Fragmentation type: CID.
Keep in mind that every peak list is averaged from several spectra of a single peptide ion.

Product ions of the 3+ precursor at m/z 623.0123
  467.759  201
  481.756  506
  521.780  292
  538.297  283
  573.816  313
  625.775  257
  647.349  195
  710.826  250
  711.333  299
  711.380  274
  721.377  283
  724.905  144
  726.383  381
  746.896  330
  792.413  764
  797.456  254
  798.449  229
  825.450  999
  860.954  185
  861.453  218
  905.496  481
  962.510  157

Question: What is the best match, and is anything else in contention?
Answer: FDRPPLVHLAFQALDK 99%

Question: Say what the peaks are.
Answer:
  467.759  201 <?>
  481.756  506 <b8^2+>
  521.780  292 <y9^2+>
  538.297  283 <b9^2+>
  573.816  313 <b10^2+>
  625.775  257 <?>
  647.349  195 <b11^2+>
  710.826  250 <?>
  711.333  299 <?>
  711.380  274 <b12^2+>
  721.377  283 <y6>
  724.905  144 <y13^2+>
  726.383  381 <b6>
  746.896  330 <b13^2+>
  792.413  764 <y7>
  797.456  254 <a7>
  798.449  229 <a7 M+1>
  825.450  999 <b7>
  860.954  185 <b15^2+>
  861.453  218 <b15^2+ M+1>
  905.496  481 <y8>
  962.510  157 <b8>

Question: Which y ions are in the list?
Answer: y6, y7, y8, y9 and y13.

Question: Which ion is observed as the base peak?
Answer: The identity of the m/z 825.450 peak is b7: the first 7 residues (FDRPPLV), charge 1+.

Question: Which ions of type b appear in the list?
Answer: b6, b7, b8, b9, b10, b11, b12, b13 and b15.

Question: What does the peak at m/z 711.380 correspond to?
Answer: The peak at m/z 711.380 is assigned to b12^2+, which represents the first 12 residues (FDRPPLVHLAFQ), charge 2+.